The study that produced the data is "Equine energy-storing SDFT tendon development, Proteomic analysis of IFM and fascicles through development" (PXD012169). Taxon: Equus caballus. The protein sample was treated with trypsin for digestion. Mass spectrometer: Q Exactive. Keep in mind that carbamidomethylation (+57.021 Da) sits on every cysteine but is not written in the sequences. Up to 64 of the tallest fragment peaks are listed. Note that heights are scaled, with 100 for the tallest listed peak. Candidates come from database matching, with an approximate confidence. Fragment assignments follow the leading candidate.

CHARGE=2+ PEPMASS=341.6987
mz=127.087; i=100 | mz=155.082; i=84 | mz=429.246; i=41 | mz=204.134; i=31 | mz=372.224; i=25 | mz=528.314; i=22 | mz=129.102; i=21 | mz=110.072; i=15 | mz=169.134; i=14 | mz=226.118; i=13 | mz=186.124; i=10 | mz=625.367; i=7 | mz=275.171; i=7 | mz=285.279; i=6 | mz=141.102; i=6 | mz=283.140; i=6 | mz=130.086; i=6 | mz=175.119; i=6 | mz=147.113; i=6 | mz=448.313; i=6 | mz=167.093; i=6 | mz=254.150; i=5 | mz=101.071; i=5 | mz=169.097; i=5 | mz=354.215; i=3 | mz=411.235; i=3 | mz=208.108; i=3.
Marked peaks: 147.113 (y1), 204.134 (y2), 528.314 (y6), 625.367 (y7), 155.082 (b2), 129.102 (y1-H2O), 130.086 (y1-NH3), 186.124 (y2-H2O), 127.087 (a2)
Best candidate: GPLGPGGK 0.98
Mods: none
Elemental formula: C30H51N9O9
Theoretical neutral mass: 681.3810 Da
Precursor mass error: +2.7 ppm
Share of listed intensity explained: 62%
Bond coverage: 4 of 7
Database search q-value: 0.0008
Neutral mass: 681.383 Da